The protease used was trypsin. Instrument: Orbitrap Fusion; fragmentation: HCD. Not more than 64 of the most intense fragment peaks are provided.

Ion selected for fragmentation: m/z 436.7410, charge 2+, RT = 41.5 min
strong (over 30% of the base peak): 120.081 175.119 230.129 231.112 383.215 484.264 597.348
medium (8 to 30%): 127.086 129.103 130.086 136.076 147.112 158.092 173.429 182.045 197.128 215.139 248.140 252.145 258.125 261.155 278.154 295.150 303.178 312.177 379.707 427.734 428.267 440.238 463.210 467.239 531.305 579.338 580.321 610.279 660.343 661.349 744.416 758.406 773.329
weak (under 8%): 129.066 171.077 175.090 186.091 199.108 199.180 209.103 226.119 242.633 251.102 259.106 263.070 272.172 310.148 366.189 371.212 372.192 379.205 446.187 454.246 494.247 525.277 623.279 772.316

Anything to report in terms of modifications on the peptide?
None to report.

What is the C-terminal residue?
R = arginine.

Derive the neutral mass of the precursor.
Neutral mass: 871.467 Da; formula: (m/z − 1.00728) × 2.

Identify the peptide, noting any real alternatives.
  QFLTAHR, 99%

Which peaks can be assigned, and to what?
175.119 is y1+, 312.177 is y2+, 383.215 is y3+, 484.264 is y4+, 242.633 is y4++, 597.348 is y5+, 744.416 is y6+, 158.092 is y1-NH3+, 295.150 is y2-NH3+, 366.189 is y3-NH3+, 467.239 is y4-NH3+, 579.338 is y5-H2O+, 580.321 is y5-NH3+, 258.125 is b2-H2O+, 259.106 is b2-NH3+, 371.212 is b3-H2O+, 372.192 is b3-NH3+, 248.140 is a2+, 427.734 is precursor-H2O++, 197.128 is LT-H2O internal, 209.103 is AH internal, 215.139 is LT internal, 120.081 is imm(F)